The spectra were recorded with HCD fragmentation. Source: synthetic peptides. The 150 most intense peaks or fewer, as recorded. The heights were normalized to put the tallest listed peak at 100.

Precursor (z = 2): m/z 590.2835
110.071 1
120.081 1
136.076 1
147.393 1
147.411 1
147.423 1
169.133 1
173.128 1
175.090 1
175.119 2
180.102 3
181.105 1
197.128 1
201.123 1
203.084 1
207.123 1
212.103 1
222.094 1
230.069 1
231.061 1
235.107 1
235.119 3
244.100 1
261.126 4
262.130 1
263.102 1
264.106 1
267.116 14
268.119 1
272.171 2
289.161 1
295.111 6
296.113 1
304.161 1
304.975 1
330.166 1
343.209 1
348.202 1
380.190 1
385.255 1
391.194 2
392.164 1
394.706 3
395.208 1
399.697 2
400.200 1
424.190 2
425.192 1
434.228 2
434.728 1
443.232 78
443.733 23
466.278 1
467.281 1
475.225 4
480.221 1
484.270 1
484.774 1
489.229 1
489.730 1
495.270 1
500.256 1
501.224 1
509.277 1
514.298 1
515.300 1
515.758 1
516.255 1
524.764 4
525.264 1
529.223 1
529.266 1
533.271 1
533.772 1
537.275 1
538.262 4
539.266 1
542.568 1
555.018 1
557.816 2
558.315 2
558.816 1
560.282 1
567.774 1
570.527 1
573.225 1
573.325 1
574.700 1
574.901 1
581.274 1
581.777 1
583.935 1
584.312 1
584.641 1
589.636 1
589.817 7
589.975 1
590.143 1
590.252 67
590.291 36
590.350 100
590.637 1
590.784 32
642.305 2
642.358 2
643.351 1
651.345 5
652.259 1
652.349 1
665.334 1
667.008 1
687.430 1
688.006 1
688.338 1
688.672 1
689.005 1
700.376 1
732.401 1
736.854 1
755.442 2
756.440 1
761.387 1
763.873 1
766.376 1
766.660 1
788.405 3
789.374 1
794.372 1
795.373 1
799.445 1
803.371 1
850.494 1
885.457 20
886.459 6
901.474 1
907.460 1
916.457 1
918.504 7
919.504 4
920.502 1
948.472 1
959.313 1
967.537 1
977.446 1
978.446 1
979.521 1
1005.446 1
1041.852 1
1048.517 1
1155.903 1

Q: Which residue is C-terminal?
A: Arginine [R].

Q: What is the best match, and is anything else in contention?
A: MYPHLFSER 99%

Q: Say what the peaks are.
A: immonium H (110.071), immonium F (120.081), immonium Y (136.076), y1 (175.119), int PH-CO (207.123), int FS (235.107), int PH (235.119), a2 (267.116), a2 M+1 (268.119), b2 (295.111), b2 M+1 (296.113), y2 (304.161), int PHL (348.202), y3 (391.194), b3 (392.164), y6 2+ (394.706), y6 2+ M+1 (395.208), y7-H2O 2+ (434.228), y7-H2O 2+ M+1 (434.728), y7 2+ (443.232), y7 2+ M+1 (443.733), int PHLF (495.270), a4 (501.224), y8-H2O 2+ (515.758), y8-H2O 2+ M+1 (516.255), y8 2+ (524.764), y8 2+ M+1 (525.264), b4 (529.223), y4 (538.262), y4 M+1 (539.266), p-H2O 2+ (581.274), p-H2O 2+ M+1 (581.777), b5 (642.305), y5 (651.345), y5 M+1 (652.349), y6 (788.405), b6 (789.374), y7 (885.457), y7 M+1 (886.459), b8 (1005.446), y8 (1048.517)

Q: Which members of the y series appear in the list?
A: y1, y2, y3, y4, y5, y6, y7 and y8.